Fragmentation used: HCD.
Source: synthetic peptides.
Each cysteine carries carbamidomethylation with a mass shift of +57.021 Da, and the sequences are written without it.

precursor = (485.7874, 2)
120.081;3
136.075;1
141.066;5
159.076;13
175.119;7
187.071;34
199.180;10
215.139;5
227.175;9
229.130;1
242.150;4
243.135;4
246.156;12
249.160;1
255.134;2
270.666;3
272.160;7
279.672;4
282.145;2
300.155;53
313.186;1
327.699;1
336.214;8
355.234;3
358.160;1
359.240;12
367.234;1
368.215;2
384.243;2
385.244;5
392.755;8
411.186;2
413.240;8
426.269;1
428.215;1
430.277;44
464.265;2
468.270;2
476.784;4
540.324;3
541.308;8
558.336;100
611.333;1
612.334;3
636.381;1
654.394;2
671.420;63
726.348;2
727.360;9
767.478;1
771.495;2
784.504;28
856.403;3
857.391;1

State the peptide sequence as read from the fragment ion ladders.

The 2+ precursor at m/z 485.7874 corresponds to a neutral mass of 969.560 Da.

y fragments, read from the C-terminus, starting with one water and one proton (19.018):
y1 175.119: +156.101 = R
y2 246.156: +71.037 = A
y3 359.240: +113.084 = L/I
y4 430.277: +71.037 = A
y5 558.336: +128.059 = Q
y6 671.420: +113.084 = L/I
y7 784.504: +113.084 = L/I
Last y -> MH+ (whole peptide): 186.06 = perhaps W, or A + D, or E + G (order unknown)

b ladder, read from the N-terminal end, beginning with a proton (1.007):
b 187.071: +186.064 = perhaps W, or A + D, or E + G (order unknown)
b 300.155: +113.084 = L/I
b 413.240: +113.085 = L/I
b 612.334: +199.094 = perhaps A + Q (order unknown)
From the last b ion to the whole peptide (MH+ - H2O): 340.22 = an unassigned stretch

Sequence with mass gaps: <186.064>LLQALAR. L is written for L/I.

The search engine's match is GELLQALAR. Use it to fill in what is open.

- GE: calculated 186.064, observed 186.064
Peptide mass: 969.561 Da (calculated).

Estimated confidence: 99%
Annotated peaks: y1 +R 175.119 | y2 +A 246.156 | y3 +L 359.240 | y4 +A 430.277 | y5 +Q 558.336 | y5²⁺ 279.672 | y6 +L 671.420 | y6²⁺ 336.214 | y7 +L 784.504 | y7²⁺ 392.755 | b2 +GE 187.071 | b3 +L 300.155 | b4 +L 413.240 | b6 +QA 612.334 | y2-NH3 229.130 | y6-NH3 654.394 | y6-NH3²⁺ 327.699 | y7-NH3 767.478 | y7-NH3²⁺ 384.243 | b3-H2O 282.145 | a2 159.076 | a3 272.160 | a4 385.244 | parent-H2O²⁺ 476.784 | int LL-CO 199.180 | int EL-CO 215.139 | int LL 227.175 | int LQ 242.150 | int EL 243.135 | int LQA 313.186 | int LLQ 355.234 | int LLQA 426.269